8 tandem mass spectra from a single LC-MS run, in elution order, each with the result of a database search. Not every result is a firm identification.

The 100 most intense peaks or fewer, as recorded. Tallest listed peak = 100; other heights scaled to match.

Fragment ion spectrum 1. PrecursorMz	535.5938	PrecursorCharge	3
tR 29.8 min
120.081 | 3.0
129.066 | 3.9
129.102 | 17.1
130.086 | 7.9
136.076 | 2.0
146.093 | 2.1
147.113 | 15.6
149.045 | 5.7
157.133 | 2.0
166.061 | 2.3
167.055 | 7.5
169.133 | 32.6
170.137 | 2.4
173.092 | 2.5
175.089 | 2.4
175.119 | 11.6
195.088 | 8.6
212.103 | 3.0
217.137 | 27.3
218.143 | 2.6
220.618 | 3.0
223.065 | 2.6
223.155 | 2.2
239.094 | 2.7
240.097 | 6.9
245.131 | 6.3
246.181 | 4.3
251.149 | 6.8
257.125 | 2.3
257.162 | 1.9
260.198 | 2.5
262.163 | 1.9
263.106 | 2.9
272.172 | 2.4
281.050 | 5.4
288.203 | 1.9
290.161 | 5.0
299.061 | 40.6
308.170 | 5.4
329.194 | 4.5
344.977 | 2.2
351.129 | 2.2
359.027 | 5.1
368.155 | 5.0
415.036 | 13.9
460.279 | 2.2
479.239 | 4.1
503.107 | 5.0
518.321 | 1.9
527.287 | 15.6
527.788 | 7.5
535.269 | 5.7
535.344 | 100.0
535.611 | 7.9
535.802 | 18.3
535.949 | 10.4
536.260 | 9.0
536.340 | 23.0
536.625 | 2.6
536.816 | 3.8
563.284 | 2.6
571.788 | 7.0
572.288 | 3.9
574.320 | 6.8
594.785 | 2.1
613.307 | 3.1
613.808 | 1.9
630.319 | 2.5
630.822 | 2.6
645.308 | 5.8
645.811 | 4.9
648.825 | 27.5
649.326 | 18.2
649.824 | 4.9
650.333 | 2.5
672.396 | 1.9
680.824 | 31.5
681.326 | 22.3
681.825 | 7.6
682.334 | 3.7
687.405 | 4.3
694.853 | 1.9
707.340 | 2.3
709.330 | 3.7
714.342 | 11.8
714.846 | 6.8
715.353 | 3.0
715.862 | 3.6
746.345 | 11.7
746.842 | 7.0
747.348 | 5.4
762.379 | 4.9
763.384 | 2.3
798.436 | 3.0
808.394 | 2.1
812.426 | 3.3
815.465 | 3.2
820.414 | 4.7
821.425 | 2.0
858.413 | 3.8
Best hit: LMAM(ox)QRPGPYDRPG
How sure: firm
Modified residues: oxidation on M4
Chemical formula: C68H109N21O20S2
Error: -0.2 ppm
Intensity explained: 30%
Measured neutral mass: 1603.760 Da
Annotated peaks: {"173.092": "y2 +PG", "329.194": "y3 +R", "858.413": "y8", "571.788": "y10 2+ +QR", "645.308": "y11 2+ +M(ox)", "680.824": "y12 2+ +A", "746.345": "y13 2+ +M", "245.131": "b2 +LM", "613.307": "y11-CH4SO 2+", "648.825": "y12-CH4SO 2+", "714.342": "y13-CH4SO 2+", "217.137": "a2", "136.076": "Y immonium", "218.143": "a2 13C", "572.288": "y10 2+ 13C", "613.808": "y11-CH4SO 2+ 13C", "645.811": "y11 2+ 13C", "649.326": "y12-CH4SO 2+ 13C", "649.824": "y12-CH4SO 2+ 13C2", "681.326": "y12 2+ 13C", "681.825": "y12 2+ 13C2", "714.846": "y13-CH4SO 2+ 13C", "715.353": "y13-CH4SO 2+ 13C2", "746.842": "y13 2+ 13C", "747.348": "y13 2+ 13C2"}

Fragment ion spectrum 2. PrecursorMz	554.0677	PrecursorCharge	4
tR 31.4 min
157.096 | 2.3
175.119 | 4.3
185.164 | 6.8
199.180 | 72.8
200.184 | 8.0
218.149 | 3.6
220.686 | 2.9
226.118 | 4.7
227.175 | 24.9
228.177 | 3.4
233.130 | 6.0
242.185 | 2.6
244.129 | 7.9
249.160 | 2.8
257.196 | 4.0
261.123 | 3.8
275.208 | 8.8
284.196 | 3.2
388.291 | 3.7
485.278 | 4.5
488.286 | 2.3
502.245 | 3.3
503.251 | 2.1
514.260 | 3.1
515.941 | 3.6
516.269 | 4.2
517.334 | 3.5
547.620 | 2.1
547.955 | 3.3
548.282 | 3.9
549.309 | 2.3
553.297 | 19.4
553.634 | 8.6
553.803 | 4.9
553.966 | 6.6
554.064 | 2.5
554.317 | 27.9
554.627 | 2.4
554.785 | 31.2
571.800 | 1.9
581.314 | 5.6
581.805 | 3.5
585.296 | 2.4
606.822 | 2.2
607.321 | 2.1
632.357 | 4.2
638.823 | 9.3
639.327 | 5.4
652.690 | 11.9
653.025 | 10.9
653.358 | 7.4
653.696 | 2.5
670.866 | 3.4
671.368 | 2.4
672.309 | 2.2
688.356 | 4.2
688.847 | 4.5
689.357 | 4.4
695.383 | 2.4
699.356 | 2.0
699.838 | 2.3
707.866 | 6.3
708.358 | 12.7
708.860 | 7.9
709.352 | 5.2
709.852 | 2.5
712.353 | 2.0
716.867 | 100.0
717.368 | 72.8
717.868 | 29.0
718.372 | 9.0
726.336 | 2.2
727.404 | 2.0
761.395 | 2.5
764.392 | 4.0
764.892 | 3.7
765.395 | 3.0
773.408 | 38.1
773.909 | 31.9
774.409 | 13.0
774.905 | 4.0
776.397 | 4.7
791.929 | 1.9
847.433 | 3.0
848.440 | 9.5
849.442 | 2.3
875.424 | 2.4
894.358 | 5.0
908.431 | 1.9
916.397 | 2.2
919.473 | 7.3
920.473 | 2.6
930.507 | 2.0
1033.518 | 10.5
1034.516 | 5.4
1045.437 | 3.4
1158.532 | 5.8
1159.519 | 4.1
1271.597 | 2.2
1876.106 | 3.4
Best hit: KKPYLELKDANGRPDAVVAK at M+1
How sure: good
Modified residues: none
Chemical formula: C99H166N28O29
Intensity explained: 7%
Measured neutral mass: 2212.242 Da (M+1 peak)
Annotated peaks: {"218.149": "y2 +AK", "549.309": "y11 2+", "606.822": "y12 2+ +D", "670.866": "y13 2+ +K", "727.404": "y14 2+ +L", "485.278": "y14 3+", "791.929": "y15 2+ +E", "652.690": "y18 3+ +PYL", "695.383": "y19 3+ +K", "257.196": "b2 +KK", "607.321": "y12 2+ 13C", "653.025": "y18 3+ 13C", "653.358": "y18 3+ 13C2", "653.696": "y18 3+ 13C3", "671.368": "y13 2+ 13C"}

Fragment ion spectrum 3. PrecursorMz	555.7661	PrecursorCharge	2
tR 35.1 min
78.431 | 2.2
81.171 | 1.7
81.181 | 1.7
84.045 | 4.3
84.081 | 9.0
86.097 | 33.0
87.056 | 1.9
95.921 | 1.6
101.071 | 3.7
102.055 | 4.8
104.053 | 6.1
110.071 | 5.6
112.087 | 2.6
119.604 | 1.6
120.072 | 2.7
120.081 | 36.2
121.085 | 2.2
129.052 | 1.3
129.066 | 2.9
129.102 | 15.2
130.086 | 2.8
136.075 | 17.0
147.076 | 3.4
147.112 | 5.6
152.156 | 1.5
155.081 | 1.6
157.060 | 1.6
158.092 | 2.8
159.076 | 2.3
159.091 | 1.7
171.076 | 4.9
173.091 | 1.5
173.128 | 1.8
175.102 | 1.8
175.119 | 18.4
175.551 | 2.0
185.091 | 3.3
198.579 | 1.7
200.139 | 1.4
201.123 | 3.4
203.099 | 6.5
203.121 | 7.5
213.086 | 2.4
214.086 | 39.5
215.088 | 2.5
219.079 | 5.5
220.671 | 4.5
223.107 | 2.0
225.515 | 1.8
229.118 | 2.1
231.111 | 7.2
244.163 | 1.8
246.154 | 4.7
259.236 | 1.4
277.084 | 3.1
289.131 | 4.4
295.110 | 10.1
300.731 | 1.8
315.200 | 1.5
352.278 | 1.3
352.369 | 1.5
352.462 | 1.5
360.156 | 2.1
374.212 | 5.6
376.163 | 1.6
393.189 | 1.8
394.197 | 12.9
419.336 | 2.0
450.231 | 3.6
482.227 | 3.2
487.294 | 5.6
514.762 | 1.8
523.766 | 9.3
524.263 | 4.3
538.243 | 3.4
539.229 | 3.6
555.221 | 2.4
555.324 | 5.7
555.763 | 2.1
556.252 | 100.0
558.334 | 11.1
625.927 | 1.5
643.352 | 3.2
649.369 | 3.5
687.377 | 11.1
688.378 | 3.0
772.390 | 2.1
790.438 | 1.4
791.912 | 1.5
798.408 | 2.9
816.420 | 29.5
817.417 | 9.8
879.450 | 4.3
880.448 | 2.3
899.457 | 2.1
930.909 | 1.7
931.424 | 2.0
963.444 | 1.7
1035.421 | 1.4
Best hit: FM(ox)EEALQAR
How sure: firm
Modified residues: oxidation on M2
Chemical formula: C47H75N13O16S
Error: +0.1 ppm
Intensity explained: 40%
Measured neutral mass: 1109.518 Da
Annotated peaks: {"175.119": "y1 +R", "246.154": "y2 +A", "374.212": "y3 +Q", "487.294": "y4 +L", "558.334": "y5 +A", "687.377": "y6 +E", "816.420": "y7 +E", "963.444": "y8 +M(ox)", "482.227": "y8 2+", "295.110": "b2 +FM(ox)", "158.092": "y1-NH3", "798.408": "y7-H2O", "899.457": "y8-CH4SO", "450.231": "y8-CH4SO 2+", "231.111": "b2-CH4SO", "360.156": "b3-CH4SO", "523.766": "p-CH4SO 2+", "555.763": "p 2+", "84.045": "E-H2O immonium", "86.097": "L/I immonium", "101.071": "Q immonium", "102.055": "E immonium", "104.053": "M immonium", "112.087": "R-NH3 immonium", "120.081": "F immonium", "121.085": "F immonium 13C", "524.263": "p-CH4SO 2+ 13C", "688.378": "y6 13C", "817.417": "y7 13C"}

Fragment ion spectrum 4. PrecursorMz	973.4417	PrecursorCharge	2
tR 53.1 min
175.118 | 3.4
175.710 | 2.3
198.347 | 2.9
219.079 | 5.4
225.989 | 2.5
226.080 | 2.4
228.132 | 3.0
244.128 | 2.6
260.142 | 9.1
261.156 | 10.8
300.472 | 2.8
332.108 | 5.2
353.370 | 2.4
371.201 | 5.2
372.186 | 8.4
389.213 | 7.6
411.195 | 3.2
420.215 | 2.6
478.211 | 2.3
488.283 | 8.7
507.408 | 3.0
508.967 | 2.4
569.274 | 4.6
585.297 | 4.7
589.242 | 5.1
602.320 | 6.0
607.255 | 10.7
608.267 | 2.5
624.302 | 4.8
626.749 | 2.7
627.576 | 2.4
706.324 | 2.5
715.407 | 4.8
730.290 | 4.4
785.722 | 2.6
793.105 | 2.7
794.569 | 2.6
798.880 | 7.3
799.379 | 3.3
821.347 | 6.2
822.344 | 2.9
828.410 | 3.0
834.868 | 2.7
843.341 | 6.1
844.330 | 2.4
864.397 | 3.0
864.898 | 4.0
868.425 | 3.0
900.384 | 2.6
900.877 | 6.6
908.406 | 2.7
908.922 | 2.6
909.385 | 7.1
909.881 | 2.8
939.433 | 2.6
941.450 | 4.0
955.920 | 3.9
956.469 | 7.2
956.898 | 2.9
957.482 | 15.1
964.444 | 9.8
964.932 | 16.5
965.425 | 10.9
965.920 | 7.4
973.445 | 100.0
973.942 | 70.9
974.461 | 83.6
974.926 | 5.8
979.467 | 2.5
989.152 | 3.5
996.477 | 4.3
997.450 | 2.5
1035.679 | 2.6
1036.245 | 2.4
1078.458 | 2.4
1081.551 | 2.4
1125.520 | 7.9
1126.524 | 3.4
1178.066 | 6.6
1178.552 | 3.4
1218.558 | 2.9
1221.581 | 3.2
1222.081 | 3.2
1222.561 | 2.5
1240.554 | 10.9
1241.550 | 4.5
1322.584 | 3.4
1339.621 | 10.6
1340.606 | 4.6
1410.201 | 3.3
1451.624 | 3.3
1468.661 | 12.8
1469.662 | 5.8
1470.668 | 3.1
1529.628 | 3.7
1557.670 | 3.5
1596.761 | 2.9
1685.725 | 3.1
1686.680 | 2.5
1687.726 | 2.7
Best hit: unknown
Measured neutral mass: 1944.869 Da

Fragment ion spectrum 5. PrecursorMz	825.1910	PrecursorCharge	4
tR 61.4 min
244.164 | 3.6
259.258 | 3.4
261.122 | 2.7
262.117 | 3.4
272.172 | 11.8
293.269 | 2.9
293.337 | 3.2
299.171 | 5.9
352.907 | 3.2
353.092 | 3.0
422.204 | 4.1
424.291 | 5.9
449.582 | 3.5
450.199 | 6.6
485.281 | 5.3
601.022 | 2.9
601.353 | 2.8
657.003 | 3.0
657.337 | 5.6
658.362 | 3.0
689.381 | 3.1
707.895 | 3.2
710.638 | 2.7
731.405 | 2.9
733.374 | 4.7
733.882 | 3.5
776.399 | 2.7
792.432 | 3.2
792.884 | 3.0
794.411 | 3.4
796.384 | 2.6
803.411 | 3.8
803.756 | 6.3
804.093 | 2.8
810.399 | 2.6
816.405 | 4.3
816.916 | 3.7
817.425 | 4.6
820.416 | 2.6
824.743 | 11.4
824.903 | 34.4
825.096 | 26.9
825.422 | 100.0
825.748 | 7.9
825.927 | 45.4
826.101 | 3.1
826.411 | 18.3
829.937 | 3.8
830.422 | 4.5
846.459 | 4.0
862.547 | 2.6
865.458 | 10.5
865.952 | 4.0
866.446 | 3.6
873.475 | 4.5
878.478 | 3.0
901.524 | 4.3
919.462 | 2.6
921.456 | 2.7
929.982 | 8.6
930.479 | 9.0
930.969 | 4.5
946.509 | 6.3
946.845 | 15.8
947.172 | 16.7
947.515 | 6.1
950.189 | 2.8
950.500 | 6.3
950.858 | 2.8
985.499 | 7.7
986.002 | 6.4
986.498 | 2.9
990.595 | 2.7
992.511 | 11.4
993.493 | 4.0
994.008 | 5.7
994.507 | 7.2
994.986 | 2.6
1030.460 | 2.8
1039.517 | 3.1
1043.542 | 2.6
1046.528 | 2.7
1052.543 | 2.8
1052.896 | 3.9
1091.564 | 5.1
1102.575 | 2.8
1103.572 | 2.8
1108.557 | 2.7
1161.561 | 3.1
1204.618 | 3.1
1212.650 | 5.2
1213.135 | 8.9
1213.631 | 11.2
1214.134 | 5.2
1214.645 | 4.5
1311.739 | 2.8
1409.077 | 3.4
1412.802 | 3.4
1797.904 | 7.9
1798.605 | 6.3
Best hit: NVVKGEKVKPVFEEPPNPTNVEISLQQM(ox)K at M+3
How sure: good
Modified residues: oxidation on M28
Chemical formula: C146H240N38O46S
Intensity explained: 8%
Measured neutral mass: 3296.735 Da (M+3 peak)
Annotated peaks: {"422.204": "y3 +QM(ox)K", "992.511": "y8", "1091.564": "y9 +V", "985.499": "y17 2+", "1108.557": "y19 2+ +VF", "792.432": "b14 2+", "946.509": "b17 2+ +PPN", "1102.575": "b20 2+ +PTN", "986.002": "y17 2+ 13C", "986.498": "y17 2+ 13C2"}

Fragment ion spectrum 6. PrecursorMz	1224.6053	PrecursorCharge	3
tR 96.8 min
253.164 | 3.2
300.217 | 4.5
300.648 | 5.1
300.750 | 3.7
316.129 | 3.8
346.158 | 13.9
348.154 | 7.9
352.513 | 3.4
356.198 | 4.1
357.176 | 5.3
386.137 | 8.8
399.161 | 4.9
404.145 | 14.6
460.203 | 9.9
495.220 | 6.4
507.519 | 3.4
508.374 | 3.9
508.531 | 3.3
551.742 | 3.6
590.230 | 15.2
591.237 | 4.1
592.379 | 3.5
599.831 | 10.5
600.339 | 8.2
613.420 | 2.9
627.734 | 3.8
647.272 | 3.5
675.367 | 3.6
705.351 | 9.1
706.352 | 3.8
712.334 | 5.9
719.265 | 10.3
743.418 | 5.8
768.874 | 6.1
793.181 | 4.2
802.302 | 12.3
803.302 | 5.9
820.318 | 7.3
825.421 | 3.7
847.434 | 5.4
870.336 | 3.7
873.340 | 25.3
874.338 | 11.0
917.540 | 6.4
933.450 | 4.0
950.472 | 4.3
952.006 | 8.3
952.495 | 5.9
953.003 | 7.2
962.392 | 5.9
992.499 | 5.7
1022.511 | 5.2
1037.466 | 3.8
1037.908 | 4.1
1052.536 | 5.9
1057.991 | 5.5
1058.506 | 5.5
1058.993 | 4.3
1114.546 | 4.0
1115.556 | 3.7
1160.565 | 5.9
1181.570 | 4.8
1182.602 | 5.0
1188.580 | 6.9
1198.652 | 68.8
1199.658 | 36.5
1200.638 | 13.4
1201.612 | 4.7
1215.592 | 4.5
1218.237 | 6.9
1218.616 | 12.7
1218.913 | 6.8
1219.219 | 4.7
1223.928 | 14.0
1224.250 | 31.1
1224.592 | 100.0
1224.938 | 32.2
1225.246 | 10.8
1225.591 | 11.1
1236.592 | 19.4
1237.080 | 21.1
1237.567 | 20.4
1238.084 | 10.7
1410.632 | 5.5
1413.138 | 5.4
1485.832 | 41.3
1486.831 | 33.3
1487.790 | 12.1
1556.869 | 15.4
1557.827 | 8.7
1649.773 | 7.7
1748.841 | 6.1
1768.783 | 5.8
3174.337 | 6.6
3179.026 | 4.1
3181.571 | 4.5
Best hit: AFEMEFDLDKALEEVPIHIEDPPFPSLRQEK at M+2
How sure: tentative
Measured neutral mass: 3670.794 Da (M+2 peak)
Annotated peaks: {"1198.652": "y10", "599.831": "y10 2+", "952.006": "y16 2+", "348.154": "b3 +AFE", "870.336": "b7", "1114.546": "b19 2+", "1236.592": "b21 2+ +ED", "590.230": "b5-H2O", "495.220": "internal HIED", "705.351": "internal PIHIED", "591.237": "b5-H2O 13C", "706.352": "internal PIHIED 13C", "1199.658": "y10 13C"}

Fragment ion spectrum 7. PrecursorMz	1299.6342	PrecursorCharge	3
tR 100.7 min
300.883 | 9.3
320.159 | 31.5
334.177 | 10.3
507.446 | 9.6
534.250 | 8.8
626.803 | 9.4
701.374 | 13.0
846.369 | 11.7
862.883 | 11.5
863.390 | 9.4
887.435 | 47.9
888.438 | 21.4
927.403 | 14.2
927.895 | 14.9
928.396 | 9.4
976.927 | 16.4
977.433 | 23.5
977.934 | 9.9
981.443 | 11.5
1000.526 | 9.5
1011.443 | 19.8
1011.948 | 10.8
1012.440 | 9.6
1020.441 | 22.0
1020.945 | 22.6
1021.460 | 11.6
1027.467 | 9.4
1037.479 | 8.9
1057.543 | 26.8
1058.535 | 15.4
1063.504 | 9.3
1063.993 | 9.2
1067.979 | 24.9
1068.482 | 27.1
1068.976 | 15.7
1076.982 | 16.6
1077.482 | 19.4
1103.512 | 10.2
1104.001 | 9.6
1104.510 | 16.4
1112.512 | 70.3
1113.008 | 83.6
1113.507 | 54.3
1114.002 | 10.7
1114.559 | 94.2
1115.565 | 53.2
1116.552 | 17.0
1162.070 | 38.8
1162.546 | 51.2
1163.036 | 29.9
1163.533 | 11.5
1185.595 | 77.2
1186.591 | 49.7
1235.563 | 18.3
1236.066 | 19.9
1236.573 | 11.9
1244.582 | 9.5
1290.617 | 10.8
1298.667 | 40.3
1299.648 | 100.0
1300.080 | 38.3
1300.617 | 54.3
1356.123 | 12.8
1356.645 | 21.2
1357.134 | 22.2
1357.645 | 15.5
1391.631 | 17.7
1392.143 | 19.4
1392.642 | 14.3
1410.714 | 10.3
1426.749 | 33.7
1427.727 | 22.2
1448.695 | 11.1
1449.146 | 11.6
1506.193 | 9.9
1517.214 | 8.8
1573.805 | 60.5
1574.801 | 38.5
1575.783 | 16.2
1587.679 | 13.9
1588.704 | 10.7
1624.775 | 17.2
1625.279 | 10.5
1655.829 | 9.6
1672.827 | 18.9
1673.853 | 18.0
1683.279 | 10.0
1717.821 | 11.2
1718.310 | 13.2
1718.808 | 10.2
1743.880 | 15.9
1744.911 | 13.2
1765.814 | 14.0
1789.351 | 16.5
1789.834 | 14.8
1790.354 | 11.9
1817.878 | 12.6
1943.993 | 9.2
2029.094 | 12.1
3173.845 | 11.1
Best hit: VYAEADSQESADHLAHEVSLAVFQ(deam)LAGGIGERPQPGF
How sure: fair
Could also be: VYAEADSQESADHLAHEVSLAVFQLAGGIGERPQPGF at M+1 - speculative
Measured neutral mass: 3895.881 Da
Annotated peaks under the best match: {"320.159": "y3 +PGF", "701.374": "y6 +RPQ", "887.435": "y8 +GE", "1000.526": "y9 +I", "1057.543": "y10 +G", "1114.559": "y11 +G", "1185.595": "y12 +A", "1427.727": "y14 +Q(deam)L", "1673.853": "y16 +VF", "1744.911": "y17 +A", "1624.775": "y31 2+", "1717.821": "y33 2+ +AD", "1817.878": "y35 2+ +AE", "334.177": "b3 +VYA", "534.250": "b5 +EA", "1587.679": "b15", "862.883": "b16 2+ +H", "927.403": "b17 2+ +E", "976.927": "b18 2+ +V", "1020.441": "b19 2+ +S", "1076.982": "b20 2+ +L", "1112.512": "b21 2+ +A", "1235.563": "b23 2+ +VF", "1356.645": "b25 2+ +Q(deam)L", "1789.351": "b34 2+", "1410.714": "y14-NH3", "1655.829": "y16-H2O", "846.369": "b8-H2O", "1011.443": "b19-H2O 2+", "1067.979": "b20-H2O 2+", "1103.512": "b21-H2O 2+", "863.390": "b16 2+ 13C", "888.438": "y8 13C", "977.433": "b18 2+ 13C", "977.934": "b18 2+ 13C2", "1011.948": "b19-H2O 2+ 13C", "1020.945": "b19 2+ 13C", "1068.482": "b20-H2O 2+ 13C", "1068.976": "b20-H2O 2+ 13C2", "1077.482": "b20 2+ 13C", "1113.008": "b21 2+ 13C", "1113.507": "b21 2+ 13C2", "1114.002": "b21 2+ 13C3", "1115.565": "y11 13C", "1186.591": "y12 13C", "1236.066": "b23 2+ 13C", "1236.573": "b23 2+ 13C2", "1625.279": "y31 2+ 13C", "1718.310": "y33 2+ 13C", "1718.808": "y33 2+ 13C2"}

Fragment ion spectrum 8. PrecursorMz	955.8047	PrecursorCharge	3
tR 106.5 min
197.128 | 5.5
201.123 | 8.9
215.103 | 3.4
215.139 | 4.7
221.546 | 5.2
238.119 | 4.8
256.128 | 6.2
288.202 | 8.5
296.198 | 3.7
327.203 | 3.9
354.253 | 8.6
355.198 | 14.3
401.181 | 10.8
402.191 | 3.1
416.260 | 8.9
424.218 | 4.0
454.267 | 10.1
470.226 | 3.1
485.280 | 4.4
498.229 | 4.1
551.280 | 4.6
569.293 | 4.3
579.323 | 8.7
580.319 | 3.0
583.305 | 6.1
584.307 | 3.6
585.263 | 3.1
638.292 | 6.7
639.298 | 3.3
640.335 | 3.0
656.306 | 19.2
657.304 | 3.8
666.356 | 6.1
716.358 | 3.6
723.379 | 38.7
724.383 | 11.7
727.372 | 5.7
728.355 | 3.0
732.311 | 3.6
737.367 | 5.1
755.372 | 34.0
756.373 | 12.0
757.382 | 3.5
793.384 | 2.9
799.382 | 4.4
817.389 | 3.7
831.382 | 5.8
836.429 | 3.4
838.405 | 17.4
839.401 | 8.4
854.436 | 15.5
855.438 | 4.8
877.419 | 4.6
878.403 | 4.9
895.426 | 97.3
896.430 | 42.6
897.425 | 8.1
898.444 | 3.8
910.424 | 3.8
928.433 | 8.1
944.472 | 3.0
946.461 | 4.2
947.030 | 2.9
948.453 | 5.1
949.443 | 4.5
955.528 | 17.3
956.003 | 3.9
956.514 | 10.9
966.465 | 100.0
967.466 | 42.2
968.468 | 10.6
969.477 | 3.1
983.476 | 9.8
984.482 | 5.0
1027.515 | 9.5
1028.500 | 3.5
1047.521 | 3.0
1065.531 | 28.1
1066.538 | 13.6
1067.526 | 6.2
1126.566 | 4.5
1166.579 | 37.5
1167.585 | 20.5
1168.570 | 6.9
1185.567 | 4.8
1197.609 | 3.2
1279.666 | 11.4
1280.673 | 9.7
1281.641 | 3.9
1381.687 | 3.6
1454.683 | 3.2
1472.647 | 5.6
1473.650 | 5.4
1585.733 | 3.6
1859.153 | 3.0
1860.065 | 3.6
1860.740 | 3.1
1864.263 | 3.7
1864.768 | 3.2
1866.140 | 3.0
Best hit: unidentified
Measured neutral mass: 2864.392 Da

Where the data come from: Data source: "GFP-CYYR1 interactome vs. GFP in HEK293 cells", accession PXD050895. This one is from Homo sapiens. The study asks which proteins interact with the previously uncharacterised protein CYYR1. HEK293 cells were transfected with GFP-CYYR1 or GFP alone, and lysates were purified on GFP-Trap resin and compared by label-free quantitative proteomics, with five biological replicates per condition. GFP-Trap pull-down from transfected HEK293 lysates, on-bead trypsin/LysC digestion, C18 StageTip desalting; nanoLC (50 cm C18, 91 min gradient) on Q Exactive HF-X, data-dependent top-20 HCD, label-free quantification. Experimental condition: strain: HEK293; material: cell lysate; extract: GFP-Trap affinity pull-down. Protein cleavage by trypsin. Data were collected with HCD fragmentation on Q Exactive HF-X.